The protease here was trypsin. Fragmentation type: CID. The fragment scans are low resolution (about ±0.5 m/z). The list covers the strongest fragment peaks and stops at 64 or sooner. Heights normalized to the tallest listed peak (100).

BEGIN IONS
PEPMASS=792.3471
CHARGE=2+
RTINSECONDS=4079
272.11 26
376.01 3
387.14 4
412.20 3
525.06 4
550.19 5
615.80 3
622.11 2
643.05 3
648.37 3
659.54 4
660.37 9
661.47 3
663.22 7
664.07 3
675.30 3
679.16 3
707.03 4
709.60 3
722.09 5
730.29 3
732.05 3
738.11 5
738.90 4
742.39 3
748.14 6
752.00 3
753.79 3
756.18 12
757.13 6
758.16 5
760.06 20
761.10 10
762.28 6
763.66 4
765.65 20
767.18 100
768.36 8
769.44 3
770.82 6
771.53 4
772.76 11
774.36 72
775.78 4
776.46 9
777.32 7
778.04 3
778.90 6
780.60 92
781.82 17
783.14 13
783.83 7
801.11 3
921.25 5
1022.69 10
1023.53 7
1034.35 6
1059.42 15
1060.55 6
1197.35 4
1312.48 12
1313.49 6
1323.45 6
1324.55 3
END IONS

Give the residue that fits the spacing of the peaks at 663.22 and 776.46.
It works out to 113.24, which fits leucine or isoleucine (L/I) (residue mass 113.08).

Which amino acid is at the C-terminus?
Residue: arginine (R).

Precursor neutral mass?
That works out to 1582.680 Da: (m/z − 1.00728) × 2.

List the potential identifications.
#1 IM(ox)DC(mmts)PADLIYDPR | confident, 99%

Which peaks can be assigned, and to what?
272.11 -> y2; 376.01 -> b3; 387.14 -> y3; 525.06 -> b4; 550.19 -> y4; 622.11 -> b5; 663.22 -> y5; 664.07 -> y5 iso1; 675.30 -> b6-H2O; 776.46 -> y6; 783.14 -> p-H2O 2+; 921.25 -> b8; 1034.35 -> b9; 1059.42 -> y9; 1060.55 -> y9 iso1; 1197.35 -> b10; 1312.48 -> b11; 1313.49 -> b11 iso1; 1323.45 -> y11; 1324.55 -> y11 iso1

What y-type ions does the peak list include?
y2, y3, y4, y5, y6, y9 and y11.